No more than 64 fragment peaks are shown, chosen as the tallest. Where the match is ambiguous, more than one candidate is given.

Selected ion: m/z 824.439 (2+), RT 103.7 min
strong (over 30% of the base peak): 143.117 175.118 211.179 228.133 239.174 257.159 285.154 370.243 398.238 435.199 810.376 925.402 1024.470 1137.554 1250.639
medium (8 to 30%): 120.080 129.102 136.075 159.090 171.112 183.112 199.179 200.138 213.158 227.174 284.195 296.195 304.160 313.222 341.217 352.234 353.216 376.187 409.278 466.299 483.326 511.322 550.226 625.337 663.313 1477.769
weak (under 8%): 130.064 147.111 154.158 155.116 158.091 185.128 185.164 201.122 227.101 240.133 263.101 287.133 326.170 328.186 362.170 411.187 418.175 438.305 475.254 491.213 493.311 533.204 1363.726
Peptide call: GIGGIIIVDFIDMER (confidence 0.99)
Mods: none
Intensity explained: 79%
Cleavages seen: 13 of 14
Protein match: Ribonuclease G (rng, A0A0K2G8M1)
Position in protein: 352-366
Species: Nitrospira moscoviensis
Precursor neutral mass: 1646.863 Da
Residues whose order the peaks leave open: G1-I2
Ion assignments: 175.118 y1, 304.160 y2, 435.199 y3, 550.226 y4, 663.313 y5, 810.376 y6, 925.402 y7, 1024.470 y8, 1137.554 y9, 1250.639 y10, 1363.726 y11, 1477.769 y13, 171.112 b2, 228.133 b3, 285.154 b4, 398.238 b5, 511.322 b6, 158.091 y1-NH3, 287.133 y2-NH3, 418.175 y3-NH3, 533.204 y4-NH3, 493.311 b6-H2O, 143.117 a2, 200.138 a3, 257.159 a4, 370.243 a5, 483.326 a6, 185.164 int(IV-CO), 199.179 int(II-CO), 213.158 int(IV), 227.174 int(II), 263.101 int(DF), 284.195 int(GII), 328.186 int(IVD), 341.217 int(IGGI), 362.170 int(VDF), 376.187 int(DFI), 475.254 int(IVDF), 491.213 int(DFID), 120.080 Imm-F

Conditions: The sample was prepared from Nitrospira moscoviensis. Conditions of this sample: run type: fraction series; strain: M-1; genome: NZ_CP011801.1; material: cells; medium: NOB mineral salts medium with nitrite; setting: membrane bioreactor, steady state; extract: soluble protein fraction, high pH reversed-phase fractionated; fraction: high pH fraction 6. Enzymatic digestion was performed using trypsin. Instrument for these spectra: Q Exactive.